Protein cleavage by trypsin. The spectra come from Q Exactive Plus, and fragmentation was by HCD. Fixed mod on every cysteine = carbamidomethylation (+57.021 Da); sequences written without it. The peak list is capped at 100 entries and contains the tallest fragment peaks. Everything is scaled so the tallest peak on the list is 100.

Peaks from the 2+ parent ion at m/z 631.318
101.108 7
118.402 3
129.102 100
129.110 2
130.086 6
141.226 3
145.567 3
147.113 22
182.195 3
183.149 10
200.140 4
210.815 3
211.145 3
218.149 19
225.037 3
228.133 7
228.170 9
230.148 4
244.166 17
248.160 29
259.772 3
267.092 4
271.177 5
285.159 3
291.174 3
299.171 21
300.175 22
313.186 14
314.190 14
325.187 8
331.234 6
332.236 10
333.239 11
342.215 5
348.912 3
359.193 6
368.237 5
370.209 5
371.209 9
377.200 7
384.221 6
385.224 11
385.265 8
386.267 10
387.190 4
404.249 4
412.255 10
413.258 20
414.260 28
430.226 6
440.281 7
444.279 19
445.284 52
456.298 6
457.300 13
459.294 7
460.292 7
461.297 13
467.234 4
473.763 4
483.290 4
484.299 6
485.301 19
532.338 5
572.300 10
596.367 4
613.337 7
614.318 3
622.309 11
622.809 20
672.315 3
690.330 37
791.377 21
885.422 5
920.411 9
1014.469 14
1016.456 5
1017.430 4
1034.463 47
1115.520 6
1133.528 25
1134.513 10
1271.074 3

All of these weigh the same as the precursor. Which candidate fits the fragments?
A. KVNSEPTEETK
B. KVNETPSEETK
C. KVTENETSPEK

B

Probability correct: 0.99
Interpreted peaks: {"y1": 147.113, "y2": 248.160, "y3": 377.200, "y6": 690.330, "y7": 791.377, "y8": 920.411, "y9": 1034.463, "y10": 1133.528, "b2": 228.170, "b3": 342.215, "b5": 572.300, "b8": 885.422, "b9": 1014.469, "b10": 1115.520, "y1-H2O": 129.102, "y1-NH3": 130.086, "y2-H2O": 230.148, "y3-H2O": 359.193, "y6-H2O": 672.315, "y7-H2O 2+": 387.190, "y9-H2O": 1016.456, "y9-NH3": 1017.430, "b2-NH3": 211.145, "b3-NH3": 325.187, "a1": 101.108, "p-H2O 2+": 622.309, "p-NH3 2+": 622.809}